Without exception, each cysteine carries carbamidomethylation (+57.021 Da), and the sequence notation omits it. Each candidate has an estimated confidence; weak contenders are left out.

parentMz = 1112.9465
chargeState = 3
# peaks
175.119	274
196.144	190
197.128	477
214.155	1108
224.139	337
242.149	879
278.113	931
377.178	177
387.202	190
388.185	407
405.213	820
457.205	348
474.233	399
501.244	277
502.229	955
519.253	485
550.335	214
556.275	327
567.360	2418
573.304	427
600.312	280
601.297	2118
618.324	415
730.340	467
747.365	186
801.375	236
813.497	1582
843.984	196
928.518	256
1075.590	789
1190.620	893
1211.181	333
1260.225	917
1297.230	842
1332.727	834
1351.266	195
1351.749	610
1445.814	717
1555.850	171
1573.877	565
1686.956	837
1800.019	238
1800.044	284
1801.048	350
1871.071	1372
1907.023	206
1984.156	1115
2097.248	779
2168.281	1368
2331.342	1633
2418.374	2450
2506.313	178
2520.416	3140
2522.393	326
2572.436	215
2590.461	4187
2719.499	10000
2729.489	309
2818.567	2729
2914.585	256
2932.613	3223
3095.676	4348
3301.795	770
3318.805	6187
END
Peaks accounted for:
2719.499	y24
3095.676	y27
2590.461	y23
2932.613	y26
2818.567	y25
2418.374	y21
567.360	y5
601.297	b5-NH3
2331.342	y20
813.497	y7
1871.071	y16
2168.281	y19
1984.156	y17
214.155	a2
502.229	b4-NH3
278.113	int(YN)
1260.225	y22++
1190.620	y10
242.149	b2
1686.956	y14
1332.727	y11
405.213	b3
1075.590	y9
2097.248	y18
1445.814	y12
1351.749	y24-NH3++
1573.877	y13
519.253	b4
197.128	int(VP)
730.340	b6-NH3
618.324	b5
388.185	b3-NH3
1801.048	y15 M+1
224.139	b2-H2O
1800.044	y15
600.312	b5-H2O
501.244	b4-H2O
175.119	y1
928.518	y8
2914.585	y26-H2O
801.375	b7-NH3
2572.436	y23-H2O
550.335	y5-NH3
843.984	y14++
387.202	b3-H2O
747.365	b6
2506.313	b22-H2O
377.178	int(YNV)
1555.850	y13-H2O
Suggested sequence: QLYNVEATSYALLALLQLK[+14.0157]DFDFVPPVVR
Conf.: probable
Molecular formula: C158H246N36O43
Precursor error: +0.2 ppm
Intensity explained: 80%
Bond coverage: 23 of 28
Species: Homo sapiens
Measured neutral mass: 3335.818 Da
Stretches of unproven order: Q1-L2, F23-V24, P25-V28

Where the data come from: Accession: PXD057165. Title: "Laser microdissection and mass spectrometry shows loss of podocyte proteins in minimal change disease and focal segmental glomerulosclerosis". The sample material stems from Homo sapiens. Conditions of this sample: material: kidney glomeruli (laser-microdissected, FFPE biopsy); clinical group: membranous nephropathy. The sample was digested using trypsin. MS instrument: Q Exactive.